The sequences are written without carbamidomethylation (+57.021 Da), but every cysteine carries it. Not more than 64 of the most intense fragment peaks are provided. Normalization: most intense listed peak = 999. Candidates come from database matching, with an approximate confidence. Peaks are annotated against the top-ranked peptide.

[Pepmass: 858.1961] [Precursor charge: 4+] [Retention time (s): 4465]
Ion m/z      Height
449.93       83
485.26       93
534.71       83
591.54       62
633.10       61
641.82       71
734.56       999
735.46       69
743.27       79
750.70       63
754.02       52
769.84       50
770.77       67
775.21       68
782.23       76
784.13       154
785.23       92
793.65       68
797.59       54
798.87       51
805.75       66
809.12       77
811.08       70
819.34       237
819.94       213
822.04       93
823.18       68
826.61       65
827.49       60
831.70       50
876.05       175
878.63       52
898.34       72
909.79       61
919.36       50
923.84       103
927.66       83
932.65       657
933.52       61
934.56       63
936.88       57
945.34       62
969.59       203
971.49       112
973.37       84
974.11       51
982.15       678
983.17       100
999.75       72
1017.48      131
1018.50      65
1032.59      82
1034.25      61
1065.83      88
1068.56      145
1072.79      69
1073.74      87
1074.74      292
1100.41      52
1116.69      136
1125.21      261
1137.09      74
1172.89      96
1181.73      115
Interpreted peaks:
- y9, 1073.74
- y14 2+, 819.34
- y15 2+, 876.05
- y16 2+, 932.65
- y17 2+, 982.15
- y18 2+, 1017.48
- y19 2+, 1074.74
- y20 2+, 1125.21
- b8 2+, 449.93
- b9, 969.59
- b10, 1068.56
- b14 2+, 734.56
- b15 2+, 784.13
- y19-H2O 2+, 1065.83
- y21-H2O 2+, 1172.89
- b11 or y21 2+, 1181.73
Putative IDs:
1. M(ox)PIIQDALAVLTNAVIIPHSGWENSPLQDDR [0.90]
Mods: oxidation on M1
Theoretical neutral mass: 3428.7398 Da
Observed mass: 3428.755 Da

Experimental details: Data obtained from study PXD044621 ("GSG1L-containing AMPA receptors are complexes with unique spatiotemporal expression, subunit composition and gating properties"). Sample origin: Rattus norvegicus. Affinity purification from solubilized rat brain membranes; SDS-PAGE, silver stain, lanes cut in two, in-gel trypsin digestion; nano-LC C18 reversed phase, Orbitrap Elite, positive ESI, CID top-10 data-dependent acquisition. Sample conditions: material: brain membranes; extract: affinity purified protein complexes, in-gel tryptic digest. Proteins were digested with trypsin. What were the spectra measured on? LTQ Orbitrap Elite. Expect fragment mass errors of up to 0.5 m/z.